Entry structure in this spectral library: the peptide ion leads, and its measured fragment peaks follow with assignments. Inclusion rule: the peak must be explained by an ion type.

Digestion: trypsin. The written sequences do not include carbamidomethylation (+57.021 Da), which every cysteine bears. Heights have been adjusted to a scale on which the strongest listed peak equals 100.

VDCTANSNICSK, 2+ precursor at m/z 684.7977
394.183 52 y3
476.176 6 b4
507.270 18 y4
529.221 8 b5-H2O
547.203 23 b5
569.251 10 y10-NH3²⁺
577.743 74 y10²⁺
621.298 34 y5
626.252 5 y11-H2O²⁺
661.273 17 b6
675.767 100 parent-H2O²⁺
708.340 40 y6
731.290 6 b7-NH3
748.295 6 b7
822.394 81 y7
845.335 6 b8-NH3
862.330 7 b8
893.379 58 y8
957.427 8 b9-H2O
958.356 22 b9-NH3
975.414 34 b9
977.403 7 y9-NH3
994.433 48 y9
1118.423 7 b10-NH3
1135.435 10 b10
1154.474 9 y10
Estimated confidence: 99%